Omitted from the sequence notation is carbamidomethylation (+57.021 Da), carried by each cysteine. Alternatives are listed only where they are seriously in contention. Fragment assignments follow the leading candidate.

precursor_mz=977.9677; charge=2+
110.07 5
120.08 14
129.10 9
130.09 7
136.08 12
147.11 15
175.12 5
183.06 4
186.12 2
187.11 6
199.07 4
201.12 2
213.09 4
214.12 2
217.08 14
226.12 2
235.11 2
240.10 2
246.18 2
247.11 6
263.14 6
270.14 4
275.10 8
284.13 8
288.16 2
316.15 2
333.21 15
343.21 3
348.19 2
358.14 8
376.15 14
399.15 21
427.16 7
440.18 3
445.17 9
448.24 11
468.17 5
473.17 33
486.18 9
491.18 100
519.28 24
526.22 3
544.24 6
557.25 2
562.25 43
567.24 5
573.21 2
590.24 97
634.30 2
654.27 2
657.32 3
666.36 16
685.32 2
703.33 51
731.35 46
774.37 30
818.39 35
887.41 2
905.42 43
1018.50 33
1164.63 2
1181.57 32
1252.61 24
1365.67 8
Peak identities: 129.10: y1-H2O, 130.09: y1-NH3, 136.08: imm. Y, 147.11: y1, 187.11: internal SV, 199.07: internal TD-H2O, 201.12: internal LS, 213.09: internal PD, 217.08: internal TD, 235.11: internal AY, 246.18: y2, 247.11: a2, 270.14: internal LSS-H2O, 275.10: b2, 284.13: internal PDA, 288.16: internal LSS, 316.15: internal TDV, 333.21: y3, 348.19: internal LAY, 358.14: b3-H2O, 376.15: b3, 399.15: internal PDAD, 448.24: y4, 473.17: b4-H2O, 486.18: internal PDADS, 491.18: b4, 519.28: y5, 562.25: a5, 573.21: b5-NH3, 590.24: b5, 685.32: b6-H2O, 703.33: b6, 731.35: y7, 774.37: b7, 818.39: y8, 887.41: y9-H2O, 905.42: y9, 1018.50: y10, 1181.57: y11, 1252.61: y12
Proposed sequence: (-17.03)-QYTDVLAYLSSPDADSVK (almost certain)
Modifications: cyclisation to pyroglutamate on the N-terminus
Molecular formula: C87H131N19O32
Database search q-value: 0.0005

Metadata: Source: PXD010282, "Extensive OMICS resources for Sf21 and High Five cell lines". Species listed for the study: Spodoptera frugiperda and Trichoplusia ni. Sample details: strain: Sf21; material: cells; extract: tryptic peptides, high pH reversed-phase prefractionated; method: MaxQuant Andromeda peak list, HCD FTMS. Digested with trypsin. The software merged each recognised isotope cluster into one peak at charge 1.